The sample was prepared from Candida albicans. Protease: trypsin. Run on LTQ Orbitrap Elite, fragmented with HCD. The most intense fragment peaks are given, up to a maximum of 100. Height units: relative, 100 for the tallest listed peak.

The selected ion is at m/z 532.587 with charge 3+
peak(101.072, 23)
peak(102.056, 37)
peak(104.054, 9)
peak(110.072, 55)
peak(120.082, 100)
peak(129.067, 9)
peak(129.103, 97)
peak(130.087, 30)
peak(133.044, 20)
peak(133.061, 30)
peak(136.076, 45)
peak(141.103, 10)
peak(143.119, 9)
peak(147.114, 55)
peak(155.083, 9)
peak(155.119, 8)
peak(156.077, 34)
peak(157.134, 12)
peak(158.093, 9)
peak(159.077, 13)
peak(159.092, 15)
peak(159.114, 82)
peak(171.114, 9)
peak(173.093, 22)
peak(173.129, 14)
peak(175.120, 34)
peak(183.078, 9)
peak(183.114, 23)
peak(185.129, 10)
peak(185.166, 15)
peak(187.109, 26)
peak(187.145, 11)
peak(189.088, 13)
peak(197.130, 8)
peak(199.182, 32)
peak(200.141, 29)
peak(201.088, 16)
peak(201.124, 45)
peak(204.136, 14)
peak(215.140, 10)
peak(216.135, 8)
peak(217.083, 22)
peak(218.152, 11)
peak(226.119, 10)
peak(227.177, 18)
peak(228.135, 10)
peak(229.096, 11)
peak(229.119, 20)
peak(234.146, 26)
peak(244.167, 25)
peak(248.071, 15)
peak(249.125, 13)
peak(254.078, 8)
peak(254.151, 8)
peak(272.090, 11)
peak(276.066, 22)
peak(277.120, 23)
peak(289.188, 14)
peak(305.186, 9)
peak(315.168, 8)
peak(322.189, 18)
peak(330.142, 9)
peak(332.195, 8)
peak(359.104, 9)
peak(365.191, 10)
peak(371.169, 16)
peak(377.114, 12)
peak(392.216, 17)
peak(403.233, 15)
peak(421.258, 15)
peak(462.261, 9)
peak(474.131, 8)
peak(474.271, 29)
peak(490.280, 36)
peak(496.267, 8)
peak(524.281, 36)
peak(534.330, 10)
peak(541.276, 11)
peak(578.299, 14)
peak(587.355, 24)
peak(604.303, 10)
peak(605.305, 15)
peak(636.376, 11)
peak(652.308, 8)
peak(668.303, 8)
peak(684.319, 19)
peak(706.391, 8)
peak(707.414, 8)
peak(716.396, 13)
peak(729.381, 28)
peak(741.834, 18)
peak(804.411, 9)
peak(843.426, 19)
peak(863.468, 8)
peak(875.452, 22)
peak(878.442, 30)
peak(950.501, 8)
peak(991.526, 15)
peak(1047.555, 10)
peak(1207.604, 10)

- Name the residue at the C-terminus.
  Lysine, symbol K.

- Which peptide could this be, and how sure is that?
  {"IDC(cam)SELGDKWSASK": 0.99}

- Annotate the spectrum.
  - immonium E, 102.056
- y_1-H2O, 129.103
- y_1-NH3, 130.087
- immonium C(cam), 133.044
- y_1, 147.114
- immonium W, 159.092
- a_2, 201.124
- y_2-H2O, 216.135
- b_2, 229.119
- y_2, 234.146
- y_3, 305.186
- y_4, 392.216
- y_9++, 496.267
- y_5, 578.299
- y_11++, 604.303
- y_12++, 684.319
- y_6, 706.391
- y_13++, 741.834
- y_8, 878.442
- y_9, 991.526
- y_11, 1207.604

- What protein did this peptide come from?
  Chaperone ATPase (HSP104, A0A1D8PTP9), residues 638 to 651.